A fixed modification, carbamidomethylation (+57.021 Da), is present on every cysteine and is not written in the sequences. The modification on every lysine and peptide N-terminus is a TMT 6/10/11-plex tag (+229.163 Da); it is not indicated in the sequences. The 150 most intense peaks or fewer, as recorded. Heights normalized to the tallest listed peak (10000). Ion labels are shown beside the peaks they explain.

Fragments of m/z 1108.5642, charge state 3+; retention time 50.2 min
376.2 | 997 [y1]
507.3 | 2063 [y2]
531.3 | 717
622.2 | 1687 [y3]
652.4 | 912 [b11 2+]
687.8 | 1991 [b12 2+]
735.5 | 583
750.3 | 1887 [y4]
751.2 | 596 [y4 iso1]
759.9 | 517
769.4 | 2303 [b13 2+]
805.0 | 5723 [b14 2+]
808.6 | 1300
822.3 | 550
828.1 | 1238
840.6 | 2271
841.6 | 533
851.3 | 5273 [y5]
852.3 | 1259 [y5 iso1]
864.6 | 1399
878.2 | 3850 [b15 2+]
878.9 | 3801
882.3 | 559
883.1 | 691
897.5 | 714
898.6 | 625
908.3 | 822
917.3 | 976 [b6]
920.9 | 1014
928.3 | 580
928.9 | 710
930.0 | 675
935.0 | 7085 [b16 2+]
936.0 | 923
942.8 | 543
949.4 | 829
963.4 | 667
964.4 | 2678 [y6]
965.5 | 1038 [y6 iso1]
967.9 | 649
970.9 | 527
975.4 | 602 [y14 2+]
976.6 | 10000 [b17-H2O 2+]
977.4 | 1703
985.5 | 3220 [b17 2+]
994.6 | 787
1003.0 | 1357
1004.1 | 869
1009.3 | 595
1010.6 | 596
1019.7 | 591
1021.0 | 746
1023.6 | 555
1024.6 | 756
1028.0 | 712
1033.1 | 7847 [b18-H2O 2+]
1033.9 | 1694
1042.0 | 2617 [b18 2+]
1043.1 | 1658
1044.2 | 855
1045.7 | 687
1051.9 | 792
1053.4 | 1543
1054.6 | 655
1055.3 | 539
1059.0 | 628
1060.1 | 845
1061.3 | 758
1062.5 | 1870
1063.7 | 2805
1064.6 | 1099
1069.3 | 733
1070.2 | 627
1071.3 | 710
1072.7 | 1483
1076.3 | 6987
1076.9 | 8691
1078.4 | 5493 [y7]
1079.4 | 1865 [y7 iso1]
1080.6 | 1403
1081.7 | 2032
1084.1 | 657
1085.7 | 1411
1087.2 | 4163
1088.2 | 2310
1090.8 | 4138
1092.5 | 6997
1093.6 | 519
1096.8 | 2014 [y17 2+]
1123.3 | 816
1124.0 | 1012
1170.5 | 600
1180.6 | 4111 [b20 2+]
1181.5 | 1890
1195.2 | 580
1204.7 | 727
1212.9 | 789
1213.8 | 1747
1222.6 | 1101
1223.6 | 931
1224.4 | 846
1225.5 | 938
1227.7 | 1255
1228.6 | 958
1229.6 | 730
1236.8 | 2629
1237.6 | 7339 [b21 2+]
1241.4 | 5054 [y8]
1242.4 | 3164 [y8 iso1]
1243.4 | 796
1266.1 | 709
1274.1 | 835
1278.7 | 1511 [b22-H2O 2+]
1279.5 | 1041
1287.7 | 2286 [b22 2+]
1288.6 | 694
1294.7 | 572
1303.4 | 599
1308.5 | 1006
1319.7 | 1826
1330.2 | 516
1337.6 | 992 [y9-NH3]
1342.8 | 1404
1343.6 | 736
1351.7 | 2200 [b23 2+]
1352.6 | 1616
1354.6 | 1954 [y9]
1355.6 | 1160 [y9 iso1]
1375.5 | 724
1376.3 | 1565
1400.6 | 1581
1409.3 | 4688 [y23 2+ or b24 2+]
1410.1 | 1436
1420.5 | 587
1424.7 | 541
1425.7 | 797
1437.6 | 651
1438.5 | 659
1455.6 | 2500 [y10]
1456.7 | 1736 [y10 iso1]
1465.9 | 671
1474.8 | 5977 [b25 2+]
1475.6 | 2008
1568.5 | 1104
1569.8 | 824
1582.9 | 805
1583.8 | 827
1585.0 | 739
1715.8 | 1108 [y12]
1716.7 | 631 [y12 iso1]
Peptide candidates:
* GYGLCHGSAGNAYAFLTLYNLTQDMK (near certain, 99%)
Calculated mass: 3322.6520 Da
Matched intensity: 47%
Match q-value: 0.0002
Protein: Glutathione S-transferase LANCL1 (LANCL1, O43813)
Species: Homo sapiens
Stretches of unproven order: G1-H6, G7-A9, G10-N11

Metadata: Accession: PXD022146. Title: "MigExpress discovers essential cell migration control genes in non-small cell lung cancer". The biological material was derived from Homo sapiens. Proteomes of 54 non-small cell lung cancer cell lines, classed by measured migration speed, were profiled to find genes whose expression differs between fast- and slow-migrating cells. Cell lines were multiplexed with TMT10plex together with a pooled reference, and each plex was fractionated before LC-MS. Urea lysis, in-solution tryptic digestion, SepPAK cleanup, TMT10plex labelling, trimodal mixed-mode fractionation into 32 fractions; DDA multi-notch MS3 on Orbitrap Fusion Lumos, 1 h gradient per fraction. Sample details: material: cultured cells (cell lysate); medium: RPMI with 10% FBS. Digestion was done with trypsin. Instrument and fragmentation method: Orbitrap Fusion Lumos, CID. Fragment masses are of low resolution, good to about 0.5 m/z.